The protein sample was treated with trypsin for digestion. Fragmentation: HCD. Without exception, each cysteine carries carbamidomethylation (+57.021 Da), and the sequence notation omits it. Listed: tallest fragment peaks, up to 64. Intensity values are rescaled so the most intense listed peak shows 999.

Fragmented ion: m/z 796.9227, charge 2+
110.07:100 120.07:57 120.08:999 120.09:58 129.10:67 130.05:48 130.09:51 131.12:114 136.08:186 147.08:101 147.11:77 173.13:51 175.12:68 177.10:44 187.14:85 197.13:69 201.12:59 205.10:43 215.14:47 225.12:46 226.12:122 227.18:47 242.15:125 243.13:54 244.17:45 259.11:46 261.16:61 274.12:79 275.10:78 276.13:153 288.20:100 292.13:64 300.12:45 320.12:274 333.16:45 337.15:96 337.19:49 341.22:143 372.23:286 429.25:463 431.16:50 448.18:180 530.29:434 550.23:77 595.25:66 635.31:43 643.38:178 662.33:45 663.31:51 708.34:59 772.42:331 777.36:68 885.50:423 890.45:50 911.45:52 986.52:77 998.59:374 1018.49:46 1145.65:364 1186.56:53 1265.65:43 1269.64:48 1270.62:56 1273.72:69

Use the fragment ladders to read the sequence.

Precursor m/z = 796.9227, charge = 2+, neutral mass = 1591.831 Da.

y series, read from the C-terminus, beginning at water plus a proton (19.018):
y1 147.11: +128.09 = K
y3 372.23: +225.12 = a gap consistent with P + Q
y4 429.25: +57.02 = G
y5 530.29: +101.04 = T
y6 643.38: +113.09 = L/I
y7 772.42: +129.04 = E
y8 885.50: +113.08 = L/I
y9 998.59: +113.09 = L/I
y10 1145.65: +147.06 = F
y11 1273.72: +128.07 = Q
Going from the last y ion to the whole peptide (MH+): 319.12 = a stretch of undetermined residues

Beginning at a proton (1.007), read the b ions from the N-terminus:
b ion 320.12: +319.11 = a stretch of undetermined residues
b ion 448.18: +128.06 = Q
b ion 595.25: +147.07 = F
b ion 708.34: +113.09 = L/I

Together the steps give [319.11 Da]QFLLELTG[225.12 Da]K, with each open stretch written as its mass. L = Leu or Ile.

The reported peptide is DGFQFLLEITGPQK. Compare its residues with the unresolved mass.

- DGF: calculated 319.117, observed 319.11
- PQ: calculated 225.111, observed 225.12
The peptide's calculated mass is 1591.825 Da.

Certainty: 99%
Explained peaks: 120.08 F immonium, 129.10 y(1)-H2O, 130.09 y(1)-NH3, 147.11 y(1), 177.10 int. GF-CO, 187.14 int. IT-CO, 197.13 int. IT-H2O, 205.10 int. GF, 215.14 int. IT, 225.12 int. LE-H2O, 226.12 int. PQ, 227.18 int. LL, 243.13 int. LE, 261.16 int. FL, 276.13 int. FQ, 292.13 a(3), 320.12 b(3), 333.16 int. GFQ, 372.23 y(3), 429.25 y(4), 431.16 b(4)-NH3, 448.18 b(4), 530.29 y(5), 595.25 b(5), 643.38 y(6), 708.34 b(6), 772.42 y(7), 885.50 y(8), 998.59 y(9), 1145.65 y(10), 1273.72 y(11)